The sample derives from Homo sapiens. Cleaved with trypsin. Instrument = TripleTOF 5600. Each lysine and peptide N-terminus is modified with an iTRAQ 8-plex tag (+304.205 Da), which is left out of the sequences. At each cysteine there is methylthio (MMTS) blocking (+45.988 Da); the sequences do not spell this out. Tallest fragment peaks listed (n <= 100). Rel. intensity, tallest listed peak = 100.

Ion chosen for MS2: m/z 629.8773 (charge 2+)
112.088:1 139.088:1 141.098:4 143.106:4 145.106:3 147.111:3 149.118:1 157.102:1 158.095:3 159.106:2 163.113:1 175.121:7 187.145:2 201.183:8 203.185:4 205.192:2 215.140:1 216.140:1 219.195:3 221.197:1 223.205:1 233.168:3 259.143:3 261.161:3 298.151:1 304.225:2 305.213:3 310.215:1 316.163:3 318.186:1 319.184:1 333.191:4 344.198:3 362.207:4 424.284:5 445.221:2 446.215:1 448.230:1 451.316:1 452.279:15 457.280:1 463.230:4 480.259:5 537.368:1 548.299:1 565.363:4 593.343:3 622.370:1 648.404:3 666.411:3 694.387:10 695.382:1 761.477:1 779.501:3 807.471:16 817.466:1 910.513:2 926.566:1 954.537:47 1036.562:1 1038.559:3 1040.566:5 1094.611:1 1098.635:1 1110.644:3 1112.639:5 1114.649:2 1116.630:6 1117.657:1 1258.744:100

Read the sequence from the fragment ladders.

In neutral form, the 2+ precursor at m/z 629.8773 has a mass of 1257.740 Da.

y ladder, starting at 19.018 for water plus a proton, read from the C-terminus:
y1 175.121: +156.103 = R
y3 333.191: +158.070 = a gap consistent with A + S, or G + T
y4 480.259: +147.068 = F
y5 593.343: +113.084 = L/I
y6 694.387: +101.044 = T
y7 807.471: +113.084 = L/I
Last y ion to whole peptide (MH+): 451.28 = F with the terminal +304.21

Starting from a proton (1.007), the b series reads from the N-terminus:
b1 452.279: +451.272 = F with the terminal +304.21
b2 565.363: +113.084 = L/I
b3 666.411: +101.048 = T
b4 779.501: +113.090 = L/I
b5 926.566: +147.065 = F
Going from the last b ion to the whole peptide (MH+ minus water): 314.17 = an unread stretch

Partial sequence: FLTLF[158.070 Da]R. L is written for L/I.

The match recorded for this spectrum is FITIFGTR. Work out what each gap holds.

158.070: GT, 158.069 by calculation
Calculated mass 1257.739 Da; observed 1257.740 Da.

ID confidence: near certain
Peaks accounted for: 112.09 -> imm R-17, 158.10 -> y1-17, 175.12 -> y1, 259.14 -> y2-17, 305.21 -> intact tag, 316.16 -> y3-17, 333.19 -> y3, 344.20 -> internal-TIF-18, 362.21 -> internal-TIF, 424.28 -> a1, 452.28 -> b1, 463.23 -> y4-17, 480.26 -> y4, 537.37 -> a2, 565.36 -> b2, 593.34 -> y5, 648.40 -> b3-18, 666.41 -> b3, 694.39 -> y6, 761.48 -> b4-18, 779.50 -> b4, 807.47 -> y7, 926.57 -> b5, 1258.74 -> parent